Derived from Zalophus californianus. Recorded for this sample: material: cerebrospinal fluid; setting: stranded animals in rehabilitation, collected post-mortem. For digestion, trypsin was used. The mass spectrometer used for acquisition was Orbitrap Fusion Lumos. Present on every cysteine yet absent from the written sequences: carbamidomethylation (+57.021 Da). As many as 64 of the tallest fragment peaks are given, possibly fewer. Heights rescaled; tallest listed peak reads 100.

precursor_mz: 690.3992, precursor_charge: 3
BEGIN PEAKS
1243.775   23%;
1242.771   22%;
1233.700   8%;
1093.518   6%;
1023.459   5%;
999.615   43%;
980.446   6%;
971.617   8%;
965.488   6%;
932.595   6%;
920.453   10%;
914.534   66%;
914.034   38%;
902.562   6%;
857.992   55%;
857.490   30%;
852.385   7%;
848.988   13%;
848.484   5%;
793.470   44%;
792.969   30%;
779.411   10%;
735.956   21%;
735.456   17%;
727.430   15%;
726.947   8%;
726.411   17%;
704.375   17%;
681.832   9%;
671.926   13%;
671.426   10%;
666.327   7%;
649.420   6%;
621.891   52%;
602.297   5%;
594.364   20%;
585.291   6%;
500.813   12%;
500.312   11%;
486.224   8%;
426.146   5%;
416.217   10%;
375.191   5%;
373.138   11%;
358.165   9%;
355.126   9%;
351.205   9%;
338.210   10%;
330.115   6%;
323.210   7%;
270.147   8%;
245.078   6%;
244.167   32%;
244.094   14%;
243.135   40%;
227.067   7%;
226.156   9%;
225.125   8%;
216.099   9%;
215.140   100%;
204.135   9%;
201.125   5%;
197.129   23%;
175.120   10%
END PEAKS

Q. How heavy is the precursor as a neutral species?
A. 2068.176 Da, found by subtracting 1.00728 from the m/z and multiplying the difference by 3.

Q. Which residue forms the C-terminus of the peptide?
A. It is lysine (K).

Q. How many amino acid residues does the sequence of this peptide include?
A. 19 residues long.

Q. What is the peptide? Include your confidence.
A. EILEDQVPGRPLKPGPVPK, probability 0.99

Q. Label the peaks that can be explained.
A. y2 244.167 | y6 594.364 | y9 932.595 | y12 1242.771 | y12++ 621.891 | y13++ 671.426 | y14++ 735.456 | y15++ 792.969 | y16++ 857.490 | y17++ 914.034 | b2 243.135 | y2-H2O 226.156 | y14-NH3++ 726.947 | y16-H2O++ 848.484 | b2-H2O 225.125 | b3-H2O 338.210 | a2 215.140 | internal VP 197.129 | internal DQ-CO 216.099 | internal ED-H2O 227.067 | internal DQ 244.094 | internal ED 245.078 | internal PGPV 351.205 | internal EDQ-H2O 355.126 | internal LED 358.165 | internal EDQ 373.138 | internal LEDQ 486.224 | internal PGRPLK 649.420 | y13++ 13C 671.926 | y14++ 13C 735.956 | y15++ 13C 793.470 | y16++ 13C 857.992 | y17++ 13C 914.534 | y12 13C 1243.775

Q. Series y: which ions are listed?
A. y2, y6, y9, y12, y13, y14, y15, y16 and y17.

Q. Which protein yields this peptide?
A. NADH dehydrogenase [ubiquinone] flavoprotein 3, mitochondrial isoform X1 (NDUFV3, A0A6J2CEE1), residues 372 to 390.

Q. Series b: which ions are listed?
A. b2.

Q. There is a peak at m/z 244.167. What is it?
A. Identity of m/z 244.167: y2 - the last 2 residues (PK), charge 1+.